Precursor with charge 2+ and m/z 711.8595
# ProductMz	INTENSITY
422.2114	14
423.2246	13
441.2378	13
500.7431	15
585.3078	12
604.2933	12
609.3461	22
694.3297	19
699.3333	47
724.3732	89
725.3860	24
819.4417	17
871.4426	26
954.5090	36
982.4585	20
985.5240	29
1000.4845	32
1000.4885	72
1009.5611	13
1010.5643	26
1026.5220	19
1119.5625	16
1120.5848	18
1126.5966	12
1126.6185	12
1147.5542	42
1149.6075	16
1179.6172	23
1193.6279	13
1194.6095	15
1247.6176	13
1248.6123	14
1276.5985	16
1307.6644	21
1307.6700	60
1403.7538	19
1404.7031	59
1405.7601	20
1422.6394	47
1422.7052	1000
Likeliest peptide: GLRNPADFEFEK
Probability correct: 99%
Modified residues: none
Theoretical neutral mass: 1421.6939 Da
Matched intensity: 67%
Bond coverage: 7 of 11
From protein: Phosphopantetheine adenylyltransferase (coaD, A0A3M7TEE4)
Position in protein: 88-99
Organism: Chryseobacterium nematophagum
Measured neutral mass: 1421.704 Da
Order not shown by the fragments: G1-N4, P5-A6
Interpreted peaks: precursor (1422.7052); b7 (724.3732); y5 (699.3333); b10 (1147.5542); b9 (1000.4845); b8 (871.4426); b6 (609.3461); y8 (982.4585); a10 (1119.5625); b11 (1276.5985); b9++ (500.7431); y3 (423.2246)

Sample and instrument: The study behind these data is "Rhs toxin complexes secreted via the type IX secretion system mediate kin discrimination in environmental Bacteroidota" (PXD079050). Sample origin: Chryseobacterium nematophagum. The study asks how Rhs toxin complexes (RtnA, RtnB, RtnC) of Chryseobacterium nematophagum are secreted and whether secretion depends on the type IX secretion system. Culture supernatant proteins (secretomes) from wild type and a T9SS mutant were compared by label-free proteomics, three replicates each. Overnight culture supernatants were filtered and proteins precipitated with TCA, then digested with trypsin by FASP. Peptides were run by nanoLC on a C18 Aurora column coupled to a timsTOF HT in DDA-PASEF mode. Conditions of this sample: material: culture supernatant (secreted proteins); time: overnight culture; extract: TCA precipitation. Peptides were generated by digestion with trypsin. These spectra were measured on timsTOF HT.